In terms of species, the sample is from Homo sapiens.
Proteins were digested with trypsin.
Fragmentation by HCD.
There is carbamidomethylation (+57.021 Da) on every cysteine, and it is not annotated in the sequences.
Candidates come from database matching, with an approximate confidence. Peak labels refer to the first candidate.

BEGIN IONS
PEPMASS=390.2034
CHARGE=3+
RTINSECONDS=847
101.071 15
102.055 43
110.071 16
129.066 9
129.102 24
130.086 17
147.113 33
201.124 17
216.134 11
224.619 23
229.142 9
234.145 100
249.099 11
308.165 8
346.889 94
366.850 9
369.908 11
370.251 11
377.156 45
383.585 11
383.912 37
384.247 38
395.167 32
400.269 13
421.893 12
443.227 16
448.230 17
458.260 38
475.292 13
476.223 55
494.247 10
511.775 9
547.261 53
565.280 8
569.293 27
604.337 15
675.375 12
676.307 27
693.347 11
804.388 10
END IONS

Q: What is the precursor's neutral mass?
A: 1167.588 Da = 3 × (m/z − 1.00728).

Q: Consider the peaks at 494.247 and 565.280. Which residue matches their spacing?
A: The residue mass of alanine (A) is 71.037, which matches the gap of 71.033.

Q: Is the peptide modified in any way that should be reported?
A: Nope.

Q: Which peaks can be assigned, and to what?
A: 101.071 [immonium Q] | 102.055 [a1] | 110.071 [immonium H] | 129.102 [y1-18] | 130.086 [y1-17] | 147.113 [y1] | 201.124 [internal-IS] | 216.134 [y2-18] | 229.142 [y4-18^2+] | 234.145 [y2] | 377.156 [b3-18] | 395.167 [b3] | 458.260 [y4-17] | 475.292 [y4] | 476.223 [b4-18] | 494.247 [b4] | 511.775 [y9-17^2+] | 547.261 [b5-18] | 565.280 [b5] | 604.337 [y5] | 675.375 [y6] | 676.307 [b6-18]

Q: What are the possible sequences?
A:
#1 EQHVAEQISK (high, 99%)